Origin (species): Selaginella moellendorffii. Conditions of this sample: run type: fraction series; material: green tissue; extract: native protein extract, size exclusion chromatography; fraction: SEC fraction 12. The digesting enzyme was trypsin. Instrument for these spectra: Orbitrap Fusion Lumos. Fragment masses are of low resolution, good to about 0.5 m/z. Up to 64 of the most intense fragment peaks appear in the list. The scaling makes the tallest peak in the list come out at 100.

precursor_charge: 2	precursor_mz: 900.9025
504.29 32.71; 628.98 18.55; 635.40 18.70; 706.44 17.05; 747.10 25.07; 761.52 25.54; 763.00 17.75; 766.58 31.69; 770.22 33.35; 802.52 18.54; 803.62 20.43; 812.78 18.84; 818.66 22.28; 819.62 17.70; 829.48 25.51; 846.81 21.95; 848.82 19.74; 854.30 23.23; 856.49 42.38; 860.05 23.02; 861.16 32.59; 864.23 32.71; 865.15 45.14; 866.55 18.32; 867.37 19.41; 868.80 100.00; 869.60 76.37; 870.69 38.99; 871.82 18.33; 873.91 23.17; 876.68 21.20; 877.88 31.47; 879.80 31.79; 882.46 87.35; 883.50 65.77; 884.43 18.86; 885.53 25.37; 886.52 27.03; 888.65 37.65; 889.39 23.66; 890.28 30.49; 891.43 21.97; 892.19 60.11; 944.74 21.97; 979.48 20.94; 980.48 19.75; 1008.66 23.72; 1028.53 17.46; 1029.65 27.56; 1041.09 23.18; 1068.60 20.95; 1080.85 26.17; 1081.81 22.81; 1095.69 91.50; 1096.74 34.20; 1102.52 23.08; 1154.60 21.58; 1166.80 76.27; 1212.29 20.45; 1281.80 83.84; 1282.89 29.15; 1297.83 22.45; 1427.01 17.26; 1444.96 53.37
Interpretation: LGVSYDASEM[Oxidation]EVEEAR, 0.99
Formula: C74H117N19O31S | Theoretical neutral mass: 1799.7884 Da | Error: +1.2 ppm | Share of listed intensity explained: 29% | Bond coverage: 8 of 15 | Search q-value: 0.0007 | Observed mass: 1799.790 Da
Matched peaks:
  504.29 y4
  879.80 y7
  1008.66 y8
  1095.69 y9
  1166.80 y10
  1281.80 y11
  1444.96 y12
  766.58 y13^2
  635.40 b6
  706.44 b7
  1297.83 b12
  892.19 prec-H2O^2
  1096.74 y9 iso1
  1282.89 y11 iso1